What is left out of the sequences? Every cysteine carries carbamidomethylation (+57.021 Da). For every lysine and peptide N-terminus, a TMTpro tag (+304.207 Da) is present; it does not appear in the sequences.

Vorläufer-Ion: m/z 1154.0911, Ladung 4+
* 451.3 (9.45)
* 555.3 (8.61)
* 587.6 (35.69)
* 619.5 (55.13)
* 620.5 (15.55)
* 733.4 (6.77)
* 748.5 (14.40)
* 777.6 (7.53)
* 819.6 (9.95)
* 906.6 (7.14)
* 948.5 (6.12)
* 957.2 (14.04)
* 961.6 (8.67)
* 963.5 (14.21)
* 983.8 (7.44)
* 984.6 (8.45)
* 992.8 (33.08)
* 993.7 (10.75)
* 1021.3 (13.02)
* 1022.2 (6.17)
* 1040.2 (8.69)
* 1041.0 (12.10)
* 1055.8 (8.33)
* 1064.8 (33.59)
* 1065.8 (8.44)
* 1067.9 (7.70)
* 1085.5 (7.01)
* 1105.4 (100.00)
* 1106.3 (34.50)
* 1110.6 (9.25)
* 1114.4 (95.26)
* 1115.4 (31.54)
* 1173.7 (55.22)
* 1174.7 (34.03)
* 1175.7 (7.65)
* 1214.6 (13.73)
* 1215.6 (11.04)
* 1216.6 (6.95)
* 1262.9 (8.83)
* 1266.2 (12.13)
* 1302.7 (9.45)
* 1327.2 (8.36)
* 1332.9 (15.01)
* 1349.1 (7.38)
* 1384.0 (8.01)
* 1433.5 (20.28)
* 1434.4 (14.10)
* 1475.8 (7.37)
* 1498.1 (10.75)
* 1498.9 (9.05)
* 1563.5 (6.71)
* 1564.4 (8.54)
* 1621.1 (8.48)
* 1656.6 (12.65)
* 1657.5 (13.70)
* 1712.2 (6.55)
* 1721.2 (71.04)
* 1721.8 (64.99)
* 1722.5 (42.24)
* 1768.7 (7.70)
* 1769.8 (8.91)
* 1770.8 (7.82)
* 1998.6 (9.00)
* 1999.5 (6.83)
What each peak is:
y1	451.3
y3	619.5
y4	748.5
y5	819.6
y6	948.5
y8	1173.7
y8(2+)	587.6
y9	1302.7
b8(2+)	777.6
b10(2+)	906.6
b11(2+)	957.2
b12(2+)	992.8
b13(2+)	1021.3
b14(2+)	1064.8
b15(2+)	1114.4
b18(2+)	1262.9
b19(2+)	1327.2
b20(2+)	1384.0
b21(2+)	1433.5
b22(2+)	1498.1
b23(2+)	1563.5
b24(2+)	1621.1
b25(2+)	1656.6
b26(2+)	1721.2
y3 13C	620.5
y8 13C	1174.7
Sequence: TEEQKTEVEETAGSVPAEELVEMDAEPQEAEPAK
Confidence: 0.99
Modified residues: only the fixed ones
Calculated mass: 4612.3047 Da
Mass error: +6.6 ppm
Backbone bonds with an ion: 21 of 33
Organism: Homo sapiens
Order taken from the database: T1-V8, P16-E18, P27-Q28, P32-A33

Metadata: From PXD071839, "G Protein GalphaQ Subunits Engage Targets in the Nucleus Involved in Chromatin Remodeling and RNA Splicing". Sample organism: Homo sapiens. Recorded for this sample: strain: HEK293A; material: cells; extract: streptavidin pulldown of biotinylated proteins; multiplexed conditions: Galphaq(Q209L)-TurboID, Galphaq(wild type)-TurboID, TurboID-CaaX control. Proteins were proteolysed with trypsin. Fragment spectra were generated by CID and measured on Orbitrap Fusion. MS2 resolution: low (0.5 m/z tolerance).